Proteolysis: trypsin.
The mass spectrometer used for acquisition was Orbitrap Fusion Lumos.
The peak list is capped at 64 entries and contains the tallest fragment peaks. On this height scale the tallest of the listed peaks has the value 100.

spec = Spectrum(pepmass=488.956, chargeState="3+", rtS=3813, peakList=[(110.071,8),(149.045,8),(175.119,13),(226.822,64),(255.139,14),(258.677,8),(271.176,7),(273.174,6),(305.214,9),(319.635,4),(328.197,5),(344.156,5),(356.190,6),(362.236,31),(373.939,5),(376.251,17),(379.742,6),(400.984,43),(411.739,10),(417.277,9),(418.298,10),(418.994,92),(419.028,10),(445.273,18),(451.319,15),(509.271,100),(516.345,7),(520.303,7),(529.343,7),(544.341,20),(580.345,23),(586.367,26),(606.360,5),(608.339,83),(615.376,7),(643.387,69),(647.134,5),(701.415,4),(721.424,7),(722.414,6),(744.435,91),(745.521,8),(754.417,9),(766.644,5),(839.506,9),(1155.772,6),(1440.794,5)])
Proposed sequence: [TMTpro]-GM[Oxidation]VLTGGGALLR
Reliability: confident, 99%
Mods: a TMTpro tag on the N-terminus and oxidation on M2 | Calculated monoisotopic mass: 1463.8455 Da | Bond coverage: 8 of 11 | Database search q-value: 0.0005
Ions assigned: 509.27 is b2, 744.44 is y8, 608.34 is b3, 643.39 is y7, 362.24 is b1, 586.37 is y6, 580.35 is a3, 544.34 is b3-CH4SO, 445.27 is b2-CH4SO, 175.12 is y1, 839.51 is y9-H2O, 305.21 is tag ion, 271.18 is y2-NH3, 529.34 is y5, 721.42 is b4